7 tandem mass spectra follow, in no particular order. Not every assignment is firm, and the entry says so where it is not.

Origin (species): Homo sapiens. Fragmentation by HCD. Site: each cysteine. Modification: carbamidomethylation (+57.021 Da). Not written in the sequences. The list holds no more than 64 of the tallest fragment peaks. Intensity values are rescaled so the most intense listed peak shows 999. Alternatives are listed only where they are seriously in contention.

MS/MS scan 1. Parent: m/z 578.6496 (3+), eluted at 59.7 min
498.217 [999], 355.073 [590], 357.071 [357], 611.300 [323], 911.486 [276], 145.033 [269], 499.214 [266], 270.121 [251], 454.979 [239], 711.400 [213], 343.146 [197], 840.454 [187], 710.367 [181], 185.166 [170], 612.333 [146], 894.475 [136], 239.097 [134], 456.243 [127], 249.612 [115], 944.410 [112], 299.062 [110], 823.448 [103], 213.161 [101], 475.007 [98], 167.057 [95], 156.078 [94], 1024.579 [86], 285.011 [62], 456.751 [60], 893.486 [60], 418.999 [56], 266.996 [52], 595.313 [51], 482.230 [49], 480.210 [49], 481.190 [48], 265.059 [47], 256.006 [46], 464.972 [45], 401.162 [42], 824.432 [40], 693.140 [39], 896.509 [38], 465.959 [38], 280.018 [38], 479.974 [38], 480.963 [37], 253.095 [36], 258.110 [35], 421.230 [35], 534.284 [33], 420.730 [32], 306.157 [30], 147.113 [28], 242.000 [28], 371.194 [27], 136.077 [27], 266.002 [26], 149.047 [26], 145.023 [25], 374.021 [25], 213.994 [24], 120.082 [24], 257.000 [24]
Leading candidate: QIQELVEAIVLPMNH
Match confidence: almost certain, 99%
Modifications: none; Monoisotopic mass: 1732.9182 Da; Precursor mass error: +5.1 ppm; Matched intensity: 54%; Protein: 26S proteasome regulatory subunit 6A (PSMC3, P17980); Residues: 194-208
Peak identities:
498.217 [999] y(4), 355.073 [590] ?, 357.071 [357] ?, 611.300 [323] y(5), 911.486 [276] b(8), 145.033 [269] ?, 499.214 [266] ?, 270.121 [251] y(2), 454.979 [239] ?, 711.400 [213] b(6), 343.146 [197] int(PMN), 840.454 [187] b(7), 710.367 [181] y(6), 185.166 [170] int(LV-CO), 612.333 [146] b(5), 894.475 [136] y(8), 239.097 [134] ?, 456.243 [127] ?, 249.612 [115] y(4)++, 944.410 [112] ?, 299.062 [110] ?, 823.448 [103] y(7), 213.161 [101] int(LV), 475.007 [98] ?, 167.057 [95] ?, 156.078 [94] y(1), 1024.579 [86] b(9), 285.011 [62] ?, 456.751 [60] ?, 893.486 [60] b(8)-H2O, 418.999 [56] ?, 266.996 [52] ?, 595.313 [51] b(5)-NH3, 482.230 [49] b(4)-NH3, 480.210 [49] ?, 481.190 [48] y(4)-NH3, 265.059 [47] ?, 256.006 [46] ?, 464.972 [45] ?, 401.162 [42] y(3), 824.432 [40] ?, 693.140 [39] ?, 896.509 [38] ?, 465.959 [38] ?, 280.018 [38] ?, 479.974 [38] ?, 480.963 [37] ?, 253.095 [36] y(2)-NH3, 258.110 [35] int(QE), 421.230 [35] ?, 534.284 [33] ?, 420.730 [32] ?, 306.157 [30] y(5)++, 147.113 [28] ?, 242.000 [28] ?, 371.194 [27] int(IQE), 136.077 [27] ?, 266.002 [26] ?, 149.047 [26] ?, 145.023 [25] ?, 374.021 [25] ?, 213.994 [24] ?, 120.082 [24] ?, 257.000 [24] ?

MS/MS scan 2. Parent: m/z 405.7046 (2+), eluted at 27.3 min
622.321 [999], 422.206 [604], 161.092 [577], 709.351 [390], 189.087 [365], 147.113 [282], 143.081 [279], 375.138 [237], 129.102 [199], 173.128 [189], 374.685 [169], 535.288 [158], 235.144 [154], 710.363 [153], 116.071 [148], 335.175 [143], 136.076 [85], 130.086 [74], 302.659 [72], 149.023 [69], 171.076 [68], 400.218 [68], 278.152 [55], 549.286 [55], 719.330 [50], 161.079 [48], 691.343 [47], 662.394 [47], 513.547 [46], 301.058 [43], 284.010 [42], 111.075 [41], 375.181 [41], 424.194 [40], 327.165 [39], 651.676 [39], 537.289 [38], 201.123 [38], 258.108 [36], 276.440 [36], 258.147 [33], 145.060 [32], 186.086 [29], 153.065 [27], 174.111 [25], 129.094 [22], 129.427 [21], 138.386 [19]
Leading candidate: TSSISGMK
Match confidence: almost certain, 99%
Modifications: none; Monoisotopic mass: 809.3953 Da; Precursor mass error: -0.8 ppm; Matched intensity: 67%; Protein: Intron Large complex component GCFC2 (GCFC2, P16383); Residues: 164-171
Peak identities:
622.321 [999] y(6), 422.206 [604] y(4), 161.092 [577] a(2), 709.351 [390] y(7), 189.087 [365] b(2), 147.113 [282] y(1), 143.081 [279] ?, 375.138 [237] ?, 129.102 [199] y(1)-H2O, 173.128 [189] int(SI-CO), 374.685 [169] ?, 535.288 [158] y(5), 235.144 [154] ?, 710.363 [153] ?, 116.071 [148] ?, 335.175 [143] y(3), 136.076 [85] ?, 130.086 [74] y(1)-NH3, 302.659 [72] y(6)-H2O++, 149.023 [69] ?, 171.076 [68] b(2)-H2O, 400.218 [68] ?, 278.152 [55] y(2), 549.286 [55] ?, 719.330 [50] ?, 161.079 [48] ?, 691.343 [47] y(7)-H2O, 662.394 [47] ?, 513.547 [46] ?, 301.058 [43] ?, 284.010 [42] ?, 111.075 [41] ?, 375.181 [41] ?, 424.194 [40] ?, 327.165 [39] ?, 651.676 [39] ?, 537.289 [38] ?, 201.123 [38] int(SI), 258.108 [36] b(3)-H2O, 276.440 [36] ?, 258.147 [33] ?, 145.060 [32] int(SG), 186.086 [29] ?, 153.065 [27] ?, 174.111 [25] ?, 129.094 [22] ?, 129.427 [21] ?, 138.386 [19] ?

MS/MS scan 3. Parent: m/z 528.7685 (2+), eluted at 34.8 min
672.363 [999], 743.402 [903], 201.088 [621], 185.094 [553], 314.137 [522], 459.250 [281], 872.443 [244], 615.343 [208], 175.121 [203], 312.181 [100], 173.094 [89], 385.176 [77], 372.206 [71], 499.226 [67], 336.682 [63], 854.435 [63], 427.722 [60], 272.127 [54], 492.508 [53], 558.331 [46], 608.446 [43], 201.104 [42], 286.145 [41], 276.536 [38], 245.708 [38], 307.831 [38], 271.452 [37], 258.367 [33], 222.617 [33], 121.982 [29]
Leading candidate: (ac)-AAEAGGVFHR
Match confidence: almost certain, 99%
Modifications: acetylation on the N-terminus; Monoisotopic mass: 1055.5148 Da; Precursor mass error: +7.2 ppm; Matched intensity: 91%; Protein: Serine/threonine-protein phosphatase CPPED1 (CPPED1, Q9BRF8); Residues: 3-12
Peak identities:
672.363 [999] y(6), 743.402 [903] y(7), 201.088 [621] int(AE), 185.094 [553] b(2), 314.137 [522] b(3), 459.250 [281] y(3), 872.443 [244] y(8), 615.343 [208] y(5), 175.121 [203] y(1), 312.181 [100] y(2), 173.094 [89] int(AE-CO), 385.176 [77] b(4), 372.206 [71] y(7)++, 499.226 [67] ?, 336.682 [63] y(6)++, 854.435 [63] y(8)-H2O, 427.722 [60] y(8)-H2O++, 272.127 [54] int(AEA), 492.508 [53] ?, 558.331 [46] ?, 608.446 [43] ?, 201.104 [42] ?, 286.145 [41] a(3), 276.536 [38] ?, 245.708 [38] ?, 307.831 [38] ?, 271.452 [37] ?, 258.367 [33] ?, 222.617 [33] ?, 121.982 [29] ?

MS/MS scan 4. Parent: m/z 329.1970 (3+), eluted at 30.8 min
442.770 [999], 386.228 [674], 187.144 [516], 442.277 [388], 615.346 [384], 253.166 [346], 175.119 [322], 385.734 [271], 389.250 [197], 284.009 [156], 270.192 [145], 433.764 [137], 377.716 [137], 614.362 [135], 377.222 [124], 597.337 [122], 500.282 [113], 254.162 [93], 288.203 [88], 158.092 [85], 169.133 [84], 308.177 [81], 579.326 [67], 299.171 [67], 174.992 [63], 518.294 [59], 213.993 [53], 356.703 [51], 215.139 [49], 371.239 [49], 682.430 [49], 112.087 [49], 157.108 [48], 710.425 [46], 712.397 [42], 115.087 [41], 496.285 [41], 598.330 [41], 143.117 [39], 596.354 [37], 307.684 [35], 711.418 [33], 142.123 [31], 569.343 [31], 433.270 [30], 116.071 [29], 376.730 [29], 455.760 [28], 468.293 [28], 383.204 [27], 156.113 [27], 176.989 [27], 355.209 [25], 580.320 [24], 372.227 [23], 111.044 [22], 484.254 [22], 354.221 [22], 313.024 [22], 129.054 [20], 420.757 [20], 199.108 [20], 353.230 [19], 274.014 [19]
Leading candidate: TLRPQ(deam)TLR
Match confidence: almost certain, 99%
Modifications: deamidation on Q5; Monoisotopic mass: 984.5716 Da; Precursor mass error: -2.5 ppm; Matched intensity: 68%; Protein: Intron Large complex component GCFC2 (GCFC2, P16383); Residues: 192-199
Peak identities:
442.770 [999] y(7)++, 386.228 [674] y(6)++, 187.144 [516] a(2), 442.277 [388] ?, 615.346 [384] y(5), 253.166 [346] ?, 175.119 [322] y(1), 385.734 [271] ?, 389.250 [197] y(3), 284.009 [156] ?, 270.192 [145] y(2)-H2O, 433.764 [137] y(7)-H2O++, 377.716 [137] y(6)-NH3++, 614.362 [135] ?, 377.222 [124] y(6)-H2O++, 597.337 [122] b(5), 500.282 [113] y(4)-H2O, 254.162 [93] int(RP), 288.203 [88] y(2), 158.092 [85] y(1)-NH3, 169.133 [84] ?, 308.177 [81] y(5)++, 579.326 [67] b(5)-H2O, 299.171 [67] b(5)++, 174.992 [63] ?, 518.294 [59] y(4), 213.993 [53] ?, 356.703 [51] ?, 215.139 [49] b(2), 371.239 [49] b(3), 682.430 [49] ?, 112.087 [49] immonium R-NH3, 157.108 [48] y(1)-H2O, 710.425 [46] ?, 712.397 [42] ?, 115.087 [41] ?, 496.285 [41] int(LRPQ(deam)), 598.330 [41] ?, 143.117 [39] ?, 596.354 [37] ?, 307.684 [35] ?, 711.418 [33] ?, 142.123 [31] ?, 569.343 [31] a(5), 433.270 [30] ?, 116.071 [29] ?, 376.730 [29] ?, 455.760 [28] ?, 468.293 [28] b(4), 383.204 [27] int(RPQ(deam)), 156.113 [27] ?, 176.989 [27] ?, 355.209 [25] ?, 580.320 [24] ?, 372.227 [23] y(3)-NH3, 111.044 [22] ?, 484.254 [22] int(RPQ(deam)T), 354.221 [22] ?, 313.024 [22] ?, 129.054 [20] ?, 420.757 [20] ?, 199.108 [20] ?, 353.230 [19] b(3)-H2O, 274.014 [19] ?

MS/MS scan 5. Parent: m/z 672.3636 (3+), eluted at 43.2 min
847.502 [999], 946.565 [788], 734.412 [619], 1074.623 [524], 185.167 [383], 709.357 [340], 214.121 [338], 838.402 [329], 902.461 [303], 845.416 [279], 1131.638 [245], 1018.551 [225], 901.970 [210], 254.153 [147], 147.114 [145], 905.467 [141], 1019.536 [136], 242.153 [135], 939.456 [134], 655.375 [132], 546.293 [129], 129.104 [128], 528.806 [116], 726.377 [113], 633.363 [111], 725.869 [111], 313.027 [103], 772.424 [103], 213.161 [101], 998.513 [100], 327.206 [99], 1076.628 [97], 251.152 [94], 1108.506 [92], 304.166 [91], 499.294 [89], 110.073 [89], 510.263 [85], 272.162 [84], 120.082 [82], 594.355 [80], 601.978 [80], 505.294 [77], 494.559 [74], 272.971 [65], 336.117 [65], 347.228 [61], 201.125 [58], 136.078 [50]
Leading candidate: (carb)-WAGSPKGTIQVITQGTSLK
Match confidence: highly likely, 90%
Modifications: carbamylation on the N-terminus; Monoisotopic mass: 2014.0847 Da; Precursor mass error: -7.8 ppm; Matched intensity: 45%; Protein: D-3-phosphoglycerate dehydrogenase (PHGDH, O43175); Residues: 346-364
Peak identities:
847.502 [999] y(8), 946.565 [788] y(9), 734.412 [619] y(7), 1074.623 [524] y(10), 185.167 [383] ?, 709.357 [340] b(7)-H2O, 214.121 [338] ?, 838.402 [329] ?, 902.461 [303] ?, 845.416 [279] ?, 1131.638 [245] ?, 1018.551 [225] ?, 901.970 [210] ?, 254.153 [147] int(GTI-H2O), 147.114 [145] y(1), 905.467 [141] ?, 1019.536 [136] ?, 242.153 [135] ?, 939.456 [134] ?, 655.375 [132] ?, 546.293 [129] ?, 129.104 [128] y(1)-H2O, 528.806 [116] y(10)-H2O++, 726.377 [113] ?, 633.363 [111] y(6), 725.869 [111] ?, 313.027 [103] ?, 772.424 [103] ?, 213.161 [101] ?, 998.513 [100] ?, 327.206 [99] ?, 1076.628 [97] ?, 251.152 [94] ?, 1108.506 [92] ?, 304.166 [91] ?, 499.294 [89] ?, 110.073 [89] ?, 510.263 [85] ?, 272.162 [84] int(GTI), 120.082 [82] ?, 594.355 [80] y(11)++, 601.978 [80] ?, 505.294 [77] ?, 494.559 [74] ?, 272.971 [65] ?, 336.117 [65] ?, 347.228 [61] y(3), 201.125 [58] ?, 136.078 [50] ?

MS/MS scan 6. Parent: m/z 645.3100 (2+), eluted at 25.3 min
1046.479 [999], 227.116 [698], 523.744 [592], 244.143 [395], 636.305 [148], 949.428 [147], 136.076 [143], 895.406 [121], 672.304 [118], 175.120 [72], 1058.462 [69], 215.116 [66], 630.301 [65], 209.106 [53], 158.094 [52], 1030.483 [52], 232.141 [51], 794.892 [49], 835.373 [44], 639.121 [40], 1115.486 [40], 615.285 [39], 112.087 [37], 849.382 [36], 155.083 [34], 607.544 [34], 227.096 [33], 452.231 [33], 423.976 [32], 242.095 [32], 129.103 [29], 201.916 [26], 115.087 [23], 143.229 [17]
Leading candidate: SRPGGYGYGYGR
Match confidence: almost certain, 99%
Modifications: none; Monoisotopic mass: 1288.5949 Da; Precursor mass error: +8.2 ppm; Matched intensity: 89%; Protein: RNA-binding protein 3 (RBM3, P98179); Residues: 120-131
Peak identities:
1046.479 [999] y(10), 227.116 [698] b(2)-NH3, 523.744 [592] y(10)++, 244.143 [395] b(2), 636.305 [148] precursor-H2O++, 949.428 [147] y(9), 136.076 [143] immonium Y, 895.406 [121] b(9), 672.304 [118] y(6), 175.120 [72] y(1), 1058.462 [69] b(10), 215.116 [66] y(2)-NH3, 630.301 [65] ?, 209.106 [53] ?, 158.094 [52] y(1)-NH3, 1030.483 [52] a(10), 232.141 [51] y(2), 794.892 [49] ?, 835.373 [44] y(7), 639.121 [40] ?, 1115.486 [40] b(11), 615.285 [39] y(5), 112.087 [37] immonium R-NH3, 849.382 [36] ?, 155.083 [34] int(PG), 607.544 [34] ?, 227.096 [33] ?, 452.231 [33] y(4), 423.976 [32] ?, 242.095 [32] ?, 129.103 [29] ?, 201.916 [26] ?, 115.087 [23] ?, 143.229 [17] ?

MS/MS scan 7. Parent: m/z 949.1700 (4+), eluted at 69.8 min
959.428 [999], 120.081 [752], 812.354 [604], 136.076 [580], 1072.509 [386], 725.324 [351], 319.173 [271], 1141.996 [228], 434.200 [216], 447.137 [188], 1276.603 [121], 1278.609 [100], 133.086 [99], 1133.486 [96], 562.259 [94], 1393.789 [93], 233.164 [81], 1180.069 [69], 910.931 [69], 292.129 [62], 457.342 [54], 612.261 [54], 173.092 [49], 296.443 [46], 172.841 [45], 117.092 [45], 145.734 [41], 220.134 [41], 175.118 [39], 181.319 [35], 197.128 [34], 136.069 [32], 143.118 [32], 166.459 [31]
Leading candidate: TAFN(deam)GVDFEGTFHVNTVTDDDYAGFLFSYQDSGR
Match confidence: about even, 55%
Other candidates: TAFNGVDFEGTFHVNTVTDDDYAGFLFSYQDSGR as its M+1 isotope [less likely, 20%]; TAFNGVDFEGTFHVN(deam)TVTDDDYAGFLFSYQDSGR [less likely, 10%]
Protein: Thrombospondin-3 (THBS3, P49746); Residues: 770-803
Peak identities (top candidate):
959.428 [999] y(8), 120.081 [752] immonium F, 812.354 [604] y(7), 136.076 [580] immonium Y, 1072.509 [386] y(9), 725.324 [351] y(6), 319.173 [271] y(3), 1141.996 [228] ?, 434.200 [216] y(4), 447.137 [188] int(TDDD), 1276.603 [121] y(11), 1278.609 [100] ?, 133.086 [99] ?, 1133.486 [96] b(21)-H2O++, 562.259 [94] y(5), 1393.789 [93] ?, 233.164 [81] ?, 1180.069 [69] ?, 910.931 [69] ?, 292.129 [62] int(YQ), 457.342 [54] ?, 612.261 [54] ?, 173.092 [49] b(2), 296.443 [46] ?, 172.841 [45] ?, 117.092 [45] ?, 145.734 [41] ?, 220.134 [41] ?, 175.118 [39] y(1), 181.319 [35] ?, 197.128 [34] ?, 136.069 [32] ?, 143.118 [32] ?, 166.459 [31] ?